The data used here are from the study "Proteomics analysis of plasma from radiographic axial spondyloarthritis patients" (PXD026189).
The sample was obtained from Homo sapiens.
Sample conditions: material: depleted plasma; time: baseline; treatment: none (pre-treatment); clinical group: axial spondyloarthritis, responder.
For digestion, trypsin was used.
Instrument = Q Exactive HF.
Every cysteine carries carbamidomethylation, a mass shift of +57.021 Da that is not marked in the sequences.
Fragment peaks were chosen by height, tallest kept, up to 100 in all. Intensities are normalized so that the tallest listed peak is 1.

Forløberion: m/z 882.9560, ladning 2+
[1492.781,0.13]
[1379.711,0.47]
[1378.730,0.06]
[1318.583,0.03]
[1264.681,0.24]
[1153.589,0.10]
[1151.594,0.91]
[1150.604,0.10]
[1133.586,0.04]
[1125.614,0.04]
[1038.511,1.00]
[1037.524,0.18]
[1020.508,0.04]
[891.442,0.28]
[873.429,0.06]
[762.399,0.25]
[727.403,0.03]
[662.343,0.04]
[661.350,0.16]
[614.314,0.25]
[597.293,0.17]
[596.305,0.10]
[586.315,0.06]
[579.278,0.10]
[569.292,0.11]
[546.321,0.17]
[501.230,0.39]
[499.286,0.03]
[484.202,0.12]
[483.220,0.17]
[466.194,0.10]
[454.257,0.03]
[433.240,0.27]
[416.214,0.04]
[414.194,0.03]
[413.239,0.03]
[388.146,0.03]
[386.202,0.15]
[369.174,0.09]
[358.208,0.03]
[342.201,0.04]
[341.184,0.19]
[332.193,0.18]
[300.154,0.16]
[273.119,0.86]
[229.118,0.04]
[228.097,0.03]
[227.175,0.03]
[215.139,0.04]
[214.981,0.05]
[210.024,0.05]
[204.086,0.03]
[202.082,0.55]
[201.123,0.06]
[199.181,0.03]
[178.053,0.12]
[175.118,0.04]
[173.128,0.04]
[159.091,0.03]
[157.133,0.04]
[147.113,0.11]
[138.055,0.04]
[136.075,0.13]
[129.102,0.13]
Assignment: SNALDIIFQ[Deamidated]TDLTGQK
Estimated probability: 99%
Formula: C77H125N19O28
Calculated monoisotopic mass: 1763.8941 Da
Precursor error: +1.9 ppm
Share of listed intensity explained: 82%
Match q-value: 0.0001
Protein's organism: Homo sapiens
Measured neutral mass: 1763.897 Da
Interpreted peaks:
ion	m/z
y1	147.113
y3	332.193
y4	433.240
y5	546.321
y6	661.350
y7	762.399
y8	891.442
y9	1038.511
y10	1151.594
y11	1264.681
y12	1379.711
y13	1492.781
b2	202.082
b3	273.119
b4	386.202
b5	501.230
b6	614.314
b7	727.403
y1-H2O	129.102
y4-NH3	416.214
y8-H2O	873.429
y9-H2O	1020.508
y10-H2O	1133.586
b4-NH3	369.174
b5-H2O	483.220
b5-NH3	484.202
b6-H2O	596.305
b6-NH3	597.293
a4	358.208
a6	586.315
int(II-CO)	199.181
int(LD-CO)	201.123
int(LT)	215.139
int(II)	227.175
int(LD)	229.118
int(ALD)	300.154
int(LDI)	342.201
int(ALDI)	413.239